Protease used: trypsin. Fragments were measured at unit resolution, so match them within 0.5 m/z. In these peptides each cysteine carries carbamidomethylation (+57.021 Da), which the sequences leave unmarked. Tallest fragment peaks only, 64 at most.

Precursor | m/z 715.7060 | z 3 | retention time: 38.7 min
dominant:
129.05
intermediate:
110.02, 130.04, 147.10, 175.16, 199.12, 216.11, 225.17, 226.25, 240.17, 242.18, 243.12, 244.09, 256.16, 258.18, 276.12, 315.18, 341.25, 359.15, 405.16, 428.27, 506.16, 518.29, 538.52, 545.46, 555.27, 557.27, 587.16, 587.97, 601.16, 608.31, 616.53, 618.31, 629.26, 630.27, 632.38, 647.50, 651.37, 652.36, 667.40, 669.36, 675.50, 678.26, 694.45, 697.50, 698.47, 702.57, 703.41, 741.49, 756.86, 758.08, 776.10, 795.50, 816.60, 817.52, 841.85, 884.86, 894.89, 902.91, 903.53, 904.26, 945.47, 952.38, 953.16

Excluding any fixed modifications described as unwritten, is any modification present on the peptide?
No modification to report.

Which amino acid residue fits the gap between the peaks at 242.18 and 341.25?
With a residue mass of 99.07, valine (V) matches the gap of 99.07.

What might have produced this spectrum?
LKVSQADESNKEIANLEEK - 99%

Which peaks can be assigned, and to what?
129.05 = y1-H2O | 703.41 = y6 | 902.91 = y16²⁺ | 242.18 = b2 | 258.18 = y2-H2O | 816.60 = y7 | 276.12 = y2 | 341.25 = b3 | 632.38 = y5 | 945.47 = y8 | 147.10 = y1 | 952.38 = y17²⁺ | 795.50 = y14²⁺ | 817.52 = y7 isotope | 702.57 = y12²⁺ | 518.29 = y4 | 405.16 = y3 | 225.17 = b2-NH3 | 428.27 = b4

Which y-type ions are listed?
y1, y2, y3, y4, y5, y6, y7, y8, y12, y14, y16 and y17.